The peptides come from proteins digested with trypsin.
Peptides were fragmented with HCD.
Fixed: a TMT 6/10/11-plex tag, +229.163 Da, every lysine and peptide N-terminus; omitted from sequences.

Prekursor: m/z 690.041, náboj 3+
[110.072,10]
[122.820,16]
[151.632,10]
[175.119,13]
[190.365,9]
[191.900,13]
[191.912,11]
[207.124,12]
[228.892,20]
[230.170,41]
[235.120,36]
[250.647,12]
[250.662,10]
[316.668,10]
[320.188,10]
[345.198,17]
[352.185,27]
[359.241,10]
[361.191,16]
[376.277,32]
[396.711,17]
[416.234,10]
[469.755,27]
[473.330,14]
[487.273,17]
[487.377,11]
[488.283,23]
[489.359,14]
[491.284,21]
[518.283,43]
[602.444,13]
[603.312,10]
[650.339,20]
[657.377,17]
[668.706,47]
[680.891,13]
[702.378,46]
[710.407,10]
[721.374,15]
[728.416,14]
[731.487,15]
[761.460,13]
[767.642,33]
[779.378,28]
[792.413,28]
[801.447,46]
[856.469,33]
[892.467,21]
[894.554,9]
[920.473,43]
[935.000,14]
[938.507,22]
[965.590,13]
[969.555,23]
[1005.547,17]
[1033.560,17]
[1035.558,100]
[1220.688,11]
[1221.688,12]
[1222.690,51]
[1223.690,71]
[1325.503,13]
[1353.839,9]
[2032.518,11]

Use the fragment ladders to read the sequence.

The precursor has m/z 690.041 and charge 3+, which gives a neutral mass of 2067.101 Da.

y ladder from the C-terminus, baseline water + proton = 19.018:
y1 175.119: +156.101 = R
y3 359.241: +184.122 = a gap consistent with A + L/I
y4 488.283: +129.042 = E
y5 603.312: +115.029 = D
y6 702.378: +99.066 = V
y7 801.447: +99.069 = V
y8 938.507: +137.060 = H
y9 1035.558: +97.051 = P
Last y ion to MH+: 1032.55 = residues not identified by this step

b series, reading in from the N-terminus, initial value a proton (1.007):
b(n) 650.339: +649.332 = residues not identified by this step
b(n) 721.374: +71.035 = A
b(n) 792.413: +71.039 = A
b(n) 920.473: +128.060 = Q
b(n) 1033.560: +113.087 = L/I

Together the steps give <649.332>AAQLPHVVDE<184.122>R, with each open stretch written as its mass. L = Leu or Ile.

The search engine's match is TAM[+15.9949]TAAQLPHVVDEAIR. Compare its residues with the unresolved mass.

Gap 649.332 -> [+229.1629]-TAM[+15.9949]T (649.331)
Gap 184.122 -> AI (184.121)
Peptide mass: 2067.099 Da (calculated).

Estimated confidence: high
What each peak is:
110.072  imm(H)
175.119  y1
230.170  intact tag
359.241  y3
469.755  y8++
488.283  y4
518.283  y9++
603.312  y5
650.339  b4
657.377  b5-CH4SO
668.706  precursor-CH4SO+++
702.378  y6
721.374  b5
728.416  b6-CH4SO
792.413  b6
801.447  y7
856.469  b7-CH4SO
920.473  b7
938.507  y8
969.555  b8-CH4SO
1033.560  b8
1035.558  y9
Probable second peptide in the scan: DAAYEIIK, 2+, precursor 690.91. Ions: y1 376.277, b2 416.234, b3 487.273, y2 489.359, y3 602.444, y4 731.487, b5 779.378, b6 892.467, y5 894.554, y6 965.590, b7 1005.547